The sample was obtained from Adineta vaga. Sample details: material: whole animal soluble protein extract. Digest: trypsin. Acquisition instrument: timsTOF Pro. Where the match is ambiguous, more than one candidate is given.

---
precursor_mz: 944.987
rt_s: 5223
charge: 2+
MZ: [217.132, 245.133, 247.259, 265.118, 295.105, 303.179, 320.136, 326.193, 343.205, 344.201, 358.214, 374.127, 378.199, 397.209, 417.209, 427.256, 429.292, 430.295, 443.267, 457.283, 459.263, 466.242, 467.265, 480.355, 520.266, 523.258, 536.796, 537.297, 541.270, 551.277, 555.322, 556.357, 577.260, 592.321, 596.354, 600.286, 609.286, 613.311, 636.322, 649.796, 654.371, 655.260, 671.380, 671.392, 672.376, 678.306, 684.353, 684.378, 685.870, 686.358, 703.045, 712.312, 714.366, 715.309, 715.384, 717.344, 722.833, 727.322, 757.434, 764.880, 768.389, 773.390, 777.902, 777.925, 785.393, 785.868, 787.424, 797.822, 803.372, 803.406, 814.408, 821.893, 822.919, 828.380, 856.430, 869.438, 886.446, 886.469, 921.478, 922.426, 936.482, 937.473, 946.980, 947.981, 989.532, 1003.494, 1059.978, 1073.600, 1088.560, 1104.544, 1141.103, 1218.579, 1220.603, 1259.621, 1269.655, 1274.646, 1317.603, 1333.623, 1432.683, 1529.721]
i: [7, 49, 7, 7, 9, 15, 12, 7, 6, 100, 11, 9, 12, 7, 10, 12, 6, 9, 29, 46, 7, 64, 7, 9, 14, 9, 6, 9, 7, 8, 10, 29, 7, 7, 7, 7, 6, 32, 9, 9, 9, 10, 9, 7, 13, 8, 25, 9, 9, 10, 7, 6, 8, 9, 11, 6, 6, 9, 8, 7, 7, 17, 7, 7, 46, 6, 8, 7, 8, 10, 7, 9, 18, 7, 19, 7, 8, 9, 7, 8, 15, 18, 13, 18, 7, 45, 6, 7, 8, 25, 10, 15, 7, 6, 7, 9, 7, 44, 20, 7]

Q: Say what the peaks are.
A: 303.179: y2 +QR, 613.311: y4 +YF, 684.353: y5 +A, 785.393: y6 +T, 856.430: y7 +A, 1003.494: y8 +F, 1104.544: y9 +T, 1218.579: y10 +N, 1333.623: y11 +D, 1432.683: y12 +V, 773.390: y13++ +L, 822.919: y14++ +V, 245.133: b2 +IM, 344.201: b3 +V, 457.283: b4 +L, 556.357: b5 +V, 671.380: b6 +D, 886.469: b8 +NT, 764.880: y13-NH3++, 814.408: y14-NH3++, 326.193: b3-H2O, 768.389: b7-NH3, 869.438: b8-NH3, 1259.621: b12-NH3, 429.292: a4, 936.482: precursor-NH3++, 427.256: internal-VLVD, 443.267: internal-MVLV

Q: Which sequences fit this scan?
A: IMVLVDNTFATAYFQR (confidence 98%)

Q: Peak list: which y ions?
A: y2, y4, y5, y6, y7, y8, y9, y10, y11, y12, y13 and y14.

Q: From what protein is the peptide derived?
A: cystathionine gamma-lyase (EDS130_LOCUS13583, A0A814EXE2, Adineta ricciae), residues 196 to 211 (other genes whose proteins hold it: 1).

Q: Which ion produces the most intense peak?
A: At m/z 344.201: b3, corresponding to the first 3 residues (IMV), charge 1+.